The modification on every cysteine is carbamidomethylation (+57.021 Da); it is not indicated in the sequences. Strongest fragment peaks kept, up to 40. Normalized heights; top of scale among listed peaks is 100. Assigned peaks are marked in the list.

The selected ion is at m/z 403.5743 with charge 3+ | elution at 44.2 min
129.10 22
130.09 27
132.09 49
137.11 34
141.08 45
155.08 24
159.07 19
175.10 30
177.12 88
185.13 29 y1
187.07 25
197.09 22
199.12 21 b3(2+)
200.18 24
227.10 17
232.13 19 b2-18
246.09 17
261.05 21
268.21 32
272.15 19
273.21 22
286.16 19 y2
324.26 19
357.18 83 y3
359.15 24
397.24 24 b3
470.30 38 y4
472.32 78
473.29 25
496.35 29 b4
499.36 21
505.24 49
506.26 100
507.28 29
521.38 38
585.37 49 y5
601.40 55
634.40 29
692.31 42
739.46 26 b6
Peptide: K(+8)LFVQDLATR(+10)
Probability correct: 99%
Close rivals: none
Mods: a heavy SILAC label on K1 and a heavy SILAC label on R10
Formula: C42[13C]12H91N9[15N]6O15
Mass error: -2.7 ppm
Bonds covered: 7 of 9
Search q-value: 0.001
Protein's organism: Homo sapiens
Stretches of unproven order: K1-F3

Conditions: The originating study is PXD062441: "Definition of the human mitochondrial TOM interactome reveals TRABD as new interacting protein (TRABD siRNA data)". The sample is from Homo sapiens. Recorded for this sample: strain: HEK293 Flp-In T-REx; material: whole cell lysate; medium: SILAC DMEM high glucose with 10% dialyzed FBS; time: 72 h after siRNA transfection; silac mix: TRABD siRNA versus non-targeting siRNA. Proteins were subjected to digestion with trypsin. The measurements used Orbitrap Ascend as the mass spectrometer and HCD for fragmentation. Fragment tolerance: 0.5 m/z.